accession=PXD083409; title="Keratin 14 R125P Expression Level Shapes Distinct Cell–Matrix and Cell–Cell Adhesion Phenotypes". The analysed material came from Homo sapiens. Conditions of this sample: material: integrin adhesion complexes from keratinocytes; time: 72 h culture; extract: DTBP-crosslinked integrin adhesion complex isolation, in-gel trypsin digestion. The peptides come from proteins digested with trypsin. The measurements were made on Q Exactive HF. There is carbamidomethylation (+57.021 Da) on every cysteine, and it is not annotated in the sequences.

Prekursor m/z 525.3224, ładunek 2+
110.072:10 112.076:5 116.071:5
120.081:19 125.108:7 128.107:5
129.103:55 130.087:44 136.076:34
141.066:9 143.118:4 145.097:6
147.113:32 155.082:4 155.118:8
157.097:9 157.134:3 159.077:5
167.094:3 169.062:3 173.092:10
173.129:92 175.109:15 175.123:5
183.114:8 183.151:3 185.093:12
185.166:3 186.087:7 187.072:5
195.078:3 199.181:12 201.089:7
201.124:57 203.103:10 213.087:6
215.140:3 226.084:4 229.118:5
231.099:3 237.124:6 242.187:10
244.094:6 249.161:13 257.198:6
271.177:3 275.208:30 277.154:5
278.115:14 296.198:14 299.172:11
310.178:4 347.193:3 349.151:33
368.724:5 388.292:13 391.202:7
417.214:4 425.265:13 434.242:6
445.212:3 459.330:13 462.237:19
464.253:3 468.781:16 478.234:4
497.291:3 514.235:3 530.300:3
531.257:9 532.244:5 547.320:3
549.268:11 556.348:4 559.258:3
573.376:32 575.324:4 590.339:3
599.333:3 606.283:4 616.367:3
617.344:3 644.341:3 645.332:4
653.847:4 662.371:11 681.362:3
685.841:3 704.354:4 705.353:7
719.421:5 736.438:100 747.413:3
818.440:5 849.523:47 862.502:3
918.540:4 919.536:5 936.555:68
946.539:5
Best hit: LSIYNALKK - 0.99
Precursor error: +2.1 ppm | Protein's organism: Homo sapiens | Neutral mass: 1048.630 Da | Residues the ladder does not order: none
Peak assignments: y6 736.438, a2 173.129, y8 936.555, b2 201.124, y1-H2O 129.103, y7 849.523, y1-NH3 130.087, Imm-Y 136.076, internal-YNA 349.151, y5 573.376, y1 147.113, y2 275.208, internal-IYNA 462.237, y8^2 468.781, b3-H2O 296.198, internal-YN 278.115, y7^2 425.265, y3 388.292, y4 459.330, internal-IY-CO 249.161, internal-NAL 299.172, internal-LK 242.187, b2-H2O 183.114, internal-IYN 391.202, internal-NA 186.087, y2-H2O 257.198, internal-IY 277.154, y8-NH3 919.536, y6^2 368.724, y8-H2O 918.540, b6-NH3 645.332, internal-SIYN 478.234, y5-NH3 556.348, b6-H2O 644.341